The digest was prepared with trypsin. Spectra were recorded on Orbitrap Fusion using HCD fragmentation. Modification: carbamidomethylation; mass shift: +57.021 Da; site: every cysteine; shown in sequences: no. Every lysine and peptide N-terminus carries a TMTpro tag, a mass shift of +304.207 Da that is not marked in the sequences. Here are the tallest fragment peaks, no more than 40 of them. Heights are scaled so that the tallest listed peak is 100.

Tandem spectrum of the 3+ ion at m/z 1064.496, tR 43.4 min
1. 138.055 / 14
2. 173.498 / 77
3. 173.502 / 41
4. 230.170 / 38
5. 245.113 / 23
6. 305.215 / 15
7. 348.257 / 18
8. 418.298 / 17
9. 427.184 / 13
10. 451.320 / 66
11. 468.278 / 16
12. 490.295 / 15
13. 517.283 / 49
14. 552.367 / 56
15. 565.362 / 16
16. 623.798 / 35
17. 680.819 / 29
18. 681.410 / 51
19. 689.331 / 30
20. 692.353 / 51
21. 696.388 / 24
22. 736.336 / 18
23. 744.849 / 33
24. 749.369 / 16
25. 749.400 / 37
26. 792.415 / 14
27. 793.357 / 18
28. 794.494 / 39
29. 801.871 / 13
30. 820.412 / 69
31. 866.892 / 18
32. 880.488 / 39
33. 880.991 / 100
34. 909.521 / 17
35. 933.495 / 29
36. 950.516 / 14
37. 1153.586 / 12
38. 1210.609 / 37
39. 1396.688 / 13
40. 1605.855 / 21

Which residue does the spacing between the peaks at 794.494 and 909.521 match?
Here the gap is 115.027, a match for aspartate (D) with its residue mass of 115.027.

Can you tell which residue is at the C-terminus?
K = lysine.

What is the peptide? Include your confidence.
NASDGALM[Oxidation]DDNQNEWGDEDLETK
Est. probability: 90%
Alternatives: none

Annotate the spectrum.
b6 = 820.412; y1 = 451.320; y2 = 552.367; y3 = 681.410; b4 = 692.353; y4 = 794.494; y8 = 1210.609; b7 = 933.495; y5 = 909.521; b5 = 749.369; whole tag = 305.215; b2 = 490.295; a6 = 792.415; y9 = 1396.688; y7 = 1153.586

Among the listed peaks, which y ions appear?
y1, y2, y3, y4, y5, y7, y8 and y9.

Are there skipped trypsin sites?
None were missed.